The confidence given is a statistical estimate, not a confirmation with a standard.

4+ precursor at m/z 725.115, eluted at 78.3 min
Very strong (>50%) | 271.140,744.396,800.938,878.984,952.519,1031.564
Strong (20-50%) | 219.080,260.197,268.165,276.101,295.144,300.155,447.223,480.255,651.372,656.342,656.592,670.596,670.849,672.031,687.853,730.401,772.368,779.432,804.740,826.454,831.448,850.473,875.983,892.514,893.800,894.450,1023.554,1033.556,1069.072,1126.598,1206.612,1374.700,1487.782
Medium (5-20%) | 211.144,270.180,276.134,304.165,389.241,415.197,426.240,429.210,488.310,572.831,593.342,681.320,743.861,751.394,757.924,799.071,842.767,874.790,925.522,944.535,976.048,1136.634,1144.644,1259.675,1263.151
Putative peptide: SMGPLC[+57.0215]DADTVVHLQHLMLQYVELK
P(correct): 99%
Alternatives: n/a
Elemental formula: C127H205N33O38S3; Calculated monoisotopic mass: 2896.4285 Da; Share of listed intensity explained: 43%; Backbone bonds with an ion: 20 of 24; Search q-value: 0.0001; Observed mass: 2896.431 Da; Stretches of unproven order: S1-M2, L14-H16, L24-K25
Fragment assignments: b2 at 219.08, y2 at 260.20, internal GPL at 268.17, b3 at 276.10, y3 at 389.24, y4 at 488.31, y5 at 651.37, y22++++ at 656.34, y22++++ M+1 at 656.59, y23++++ at 670.60, y23++++ M+1 at 670.85, y19+++ at 751.39, y12++ at 757.92, y6 at 779.43, y20+++ at 804.74, y13++ at 826.45, y22+++ at 874.79, y14++ at 875.98, y7 at 892.51, y23+++ at 893.80, y15++ at 925.52, y16++ at 976.05, y8 at 1023.55, y17++ at 1033.56, y18++ at 1069.07, y19++ at 1126.60, y9 at 1136.63, y20++ at 1206.61, y21++ at 1263.15
Likely interfering peptide: AAQFGVILDDISLTHLTFGR [z=3] - b3 at 271.14, y4 at 480.26, y5 at 593.34, y6 at 730.40, y7 at 831.45, y8 at 944.54, y9 at 1031.56, y10 at 1144.64, y11 at 1259.68, y12 at 1374.70, y13 at 1487.78

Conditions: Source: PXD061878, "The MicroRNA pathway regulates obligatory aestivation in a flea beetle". The sample analysed here came from Psylliodes chrysocephalus. Sample details: material: whole body, adult females (pool of 4). Proteins were cut into peptides with trypsin. Instrument: Q Exactive (fragmentation by HCD).